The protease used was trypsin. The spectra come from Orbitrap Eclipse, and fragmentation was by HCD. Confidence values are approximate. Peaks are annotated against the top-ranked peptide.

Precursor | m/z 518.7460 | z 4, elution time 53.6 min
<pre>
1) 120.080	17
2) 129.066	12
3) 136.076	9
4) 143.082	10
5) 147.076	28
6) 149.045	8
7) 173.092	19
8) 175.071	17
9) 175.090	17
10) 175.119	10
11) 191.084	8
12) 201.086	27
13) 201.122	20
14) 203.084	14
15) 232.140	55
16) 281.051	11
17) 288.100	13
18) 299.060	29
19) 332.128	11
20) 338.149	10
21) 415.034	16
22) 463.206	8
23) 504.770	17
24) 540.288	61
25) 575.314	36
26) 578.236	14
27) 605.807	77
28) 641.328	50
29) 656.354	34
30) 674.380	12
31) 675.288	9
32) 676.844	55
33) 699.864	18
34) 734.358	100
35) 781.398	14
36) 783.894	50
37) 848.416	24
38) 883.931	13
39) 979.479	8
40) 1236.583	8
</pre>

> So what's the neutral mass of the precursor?
2070.955 Da, the result of (m/z minus 1.00728) times 4.

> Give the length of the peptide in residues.
It has 20 residues.

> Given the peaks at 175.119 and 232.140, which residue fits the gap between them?
A residue mass of 57.021, that of glycine (G), matches the observed gap of 57.021.

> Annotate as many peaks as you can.
143.082,internal AA
147.076,a(2)
173.092,internal AE-CO
175.071,b(2)
175.090,internal MA-CO
175.119,y(1)
201.086,internal AE
201.122,internal SI
203.084,internal MA
232.140,y(2)
288.100,b(3)-H2O
332.128,internal MAE
504.770,y(9)^2+
540.288,y(10)^2+
605.807,y(11)^2+
641.328,y(12)^2+
676.844,y(13)^2+
734.358,y(14)^2+
781.398,y(7)
783.894,y(15)^2+
848.416,y(16)^2+
883.931,y(17)^2+

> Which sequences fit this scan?
1. SSMAEVDAAMAARPHSIDGR (confident)